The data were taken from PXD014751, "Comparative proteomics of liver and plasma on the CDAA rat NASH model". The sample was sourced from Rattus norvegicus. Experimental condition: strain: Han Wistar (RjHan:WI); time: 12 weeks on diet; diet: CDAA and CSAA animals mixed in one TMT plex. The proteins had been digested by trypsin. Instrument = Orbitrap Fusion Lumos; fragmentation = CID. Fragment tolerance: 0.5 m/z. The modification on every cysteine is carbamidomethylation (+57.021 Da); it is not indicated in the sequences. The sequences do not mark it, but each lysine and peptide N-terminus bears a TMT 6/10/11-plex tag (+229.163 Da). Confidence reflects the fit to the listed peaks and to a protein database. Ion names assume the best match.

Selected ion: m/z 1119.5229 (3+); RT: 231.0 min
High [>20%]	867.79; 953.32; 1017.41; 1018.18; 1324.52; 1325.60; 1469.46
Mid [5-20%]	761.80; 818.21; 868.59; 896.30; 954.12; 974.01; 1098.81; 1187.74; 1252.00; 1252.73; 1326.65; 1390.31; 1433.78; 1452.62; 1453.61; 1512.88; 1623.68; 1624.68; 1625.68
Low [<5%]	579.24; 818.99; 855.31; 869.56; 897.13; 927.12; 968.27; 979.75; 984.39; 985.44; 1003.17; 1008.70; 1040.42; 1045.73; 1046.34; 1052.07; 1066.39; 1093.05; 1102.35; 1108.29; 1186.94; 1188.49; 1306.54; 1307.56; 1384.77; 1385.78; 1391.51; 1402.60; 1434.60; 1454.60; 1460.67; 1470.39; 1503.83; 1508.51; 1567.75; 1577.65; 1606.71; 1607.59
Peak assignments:
mz,ion
1017.41,b16^2
867.79,b13^2
953.32,b15^2
1325.60,b21^2
1324.52,y11
818.21,b12^2
1623.68,y14
896.30,b14^2
1252.00,b20^2
1453.61,y12 13C
1452.62,y12
1252.73,b9-17
1384.77,b10
984.39,y8
1307.56,y11-17
1385.78,b10 13C
985.44,y8 13C
Best hit: LPSCNLEIIDHIVGNQPDQEM[Oxidation]ESASEW (confidence 0.90)
Monoisotopic mass: 3355.5540 Da
Cleavages seen: 9 of 26
Species: Rattus norvegicus
Precursor neutral mass: 3355.547 Da
Specificity: one end was not made by the enzyme
Residues the ladder does not order: L1-D10, H11-I12, P17-Q19, E22-W27